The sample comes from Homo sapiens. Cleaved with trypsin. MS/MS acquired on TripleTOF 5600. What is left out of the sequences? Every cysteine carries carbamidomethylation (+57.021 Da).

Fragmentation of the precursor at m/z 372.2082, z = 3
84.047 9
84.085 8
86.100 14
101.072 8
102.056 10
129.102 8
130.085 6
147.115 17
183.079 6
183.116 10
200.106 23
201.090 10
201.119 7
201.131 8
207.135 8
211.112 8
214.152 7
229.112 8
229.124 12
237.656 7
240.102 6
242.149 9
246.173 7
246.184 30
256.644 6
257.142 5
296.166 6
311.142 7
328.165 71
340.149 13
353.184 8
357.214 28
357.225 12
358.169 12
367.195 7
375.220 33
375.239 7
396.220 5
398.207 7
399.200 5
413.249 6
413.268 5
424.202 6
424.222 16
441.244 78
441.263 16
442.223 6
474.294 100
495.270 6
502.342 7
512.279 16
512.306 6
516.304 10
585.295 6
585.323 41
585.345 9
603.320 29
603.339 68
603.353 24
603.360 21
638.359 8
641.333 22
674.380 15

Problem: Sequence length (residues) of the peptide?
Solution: 10 residues long.

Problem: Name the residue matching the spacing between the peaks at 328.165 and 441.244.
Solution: The distance between the peaks is 113.079, which fits the residue mass of leucine or isoleucine (L/I), 113.084.

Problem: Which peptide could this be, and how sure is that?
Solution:
1) AQQLAEVEVK (confidence 0.99)

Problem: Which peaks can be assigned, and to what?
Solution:
m/z 147.115: y1
m/z 246.184: y2
m/z 375.220: y3
m/z 474.294: y4
m/z 237.656: y4 2+
m/z 603.339: y5
m/z 674.380: y6
m/z 200.106: b2
m/z 328.165: b3
m/z 441.244: b4
m/z 512.279: b5
m/z 641.333: b6
m/z 129.102: y1-H2O
m/z 130.085: y1-NH3
m/z 357.214: y3-H2O
m/z 585.323: y5-H2O
m/z 183.079: b2-NH3
m/z 311.142: b3-NH3
m/z 424.222: b4-NH3
m/z 495.270: b5-NH3
m/z 201.090: internal-AE
m/z 86.100: Imm-L/I
m/z 101.072: Imm-Q
m/z 102.056: Imm-E